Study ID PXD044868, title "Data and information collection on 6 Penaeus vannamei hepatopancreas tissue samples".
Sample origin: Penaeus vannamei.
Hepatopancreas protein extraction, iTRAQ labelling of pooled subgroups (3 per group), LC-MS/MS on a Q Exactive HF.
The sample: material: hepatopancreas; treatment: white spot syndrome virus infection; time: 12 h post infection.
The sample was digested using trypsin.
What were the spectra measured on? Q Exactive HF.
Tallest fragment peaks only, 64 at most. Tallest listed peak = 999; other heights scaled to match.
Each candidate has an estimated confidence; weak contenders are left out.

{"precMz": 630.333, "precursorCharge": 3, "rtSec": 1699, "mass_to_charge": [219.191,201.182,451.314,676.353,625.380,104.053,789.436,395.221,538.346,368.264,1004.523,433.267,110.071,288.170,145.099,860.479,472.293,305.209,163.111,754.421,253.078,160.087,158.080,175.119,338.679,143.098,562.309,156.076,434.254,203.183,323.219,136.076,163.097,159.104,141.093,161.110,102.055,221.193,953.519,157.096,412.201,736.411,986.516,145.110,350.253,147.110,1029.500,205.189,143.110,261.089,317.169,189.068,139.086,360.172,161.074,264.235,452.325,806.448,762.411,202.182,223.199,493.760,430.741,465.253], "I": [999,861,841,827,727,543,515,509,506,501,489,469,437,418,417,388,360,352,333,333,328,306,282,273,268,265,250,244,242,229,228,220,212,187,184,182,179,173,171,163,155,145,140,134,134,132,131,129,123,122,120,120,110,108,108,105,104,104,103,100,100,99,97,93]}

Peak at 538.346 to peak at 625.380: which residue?
For a gap of 87.034, the match is serine (S), with residue mass 87.032.

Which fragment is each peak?
451.314 = y1; 538.346 = y2; 625.380 = y3; 754.421 = y4; 1029.500 = y7; 433.267 = b1; 562.309 = b2; 676.353 = b3; 789.436 = b4; 860.479 = b5; 1004.523 = b7; 736.411 = y4-H2O; 986.516 = b7-H2O; 102.055 = immonium E; 104.053 = immonium M; 305.209 = tag ion

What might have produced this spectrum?
(itraq8)-QENLASGMESSK(itraq8) (almost certain, 99%)